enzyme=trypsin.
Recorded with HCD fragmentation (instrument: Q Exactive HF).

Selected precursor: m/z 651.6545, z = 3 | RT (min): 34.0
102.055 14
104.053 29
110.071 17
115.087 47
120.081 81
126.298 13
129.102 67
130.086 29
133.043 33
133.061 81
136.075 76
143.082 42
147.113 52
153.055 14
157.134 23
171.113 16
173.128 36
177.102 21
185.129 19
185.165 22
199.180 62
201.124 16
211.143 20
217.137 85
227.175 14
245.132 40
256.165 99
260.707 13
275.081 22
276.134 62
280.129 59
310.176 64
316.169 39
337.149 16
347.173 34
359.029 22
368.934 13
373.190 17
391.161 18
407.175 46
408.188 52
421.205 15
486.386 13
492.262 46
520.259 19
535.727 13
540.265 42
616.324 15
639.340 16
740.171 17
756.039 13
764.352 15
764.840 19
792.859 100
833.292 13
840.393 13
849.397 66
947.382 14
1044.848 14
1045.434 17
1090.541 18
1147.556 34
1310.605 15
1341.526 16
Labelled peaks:
147.113	y1 +K
310.176	y2 +Y
540.265	y4 +TE
639.340	y5 +V
1090.541	y9
764.352	y13++
792.859	y14++ +G
849.397	y15++ +I
143.082	b2 +AA
256.165	b3 +I
129.102	y1-H2O
130.086	y1-NH3
421.205	y3-H2O
840.393	y15-H2O++
115.087	a2
275.081	int(GGC(+57.02))
102.055	imm E
110.071	imm H
133.043	imm C(cam)
136.075	imm Y
Leading candidate: AAIIGGC(+57.02)YGHSNLVTEYK, 99%
Modifications: carbamidomethylation on C7
Theoretical neutral mass: 1951.9462 Da
Precursor mass error: -2.3 ppm
Matched intensity: 40%
Cleavages seen: 9 of 17
Residues whose order the peaks leave open: G6-G9, H10-L13, T15-E16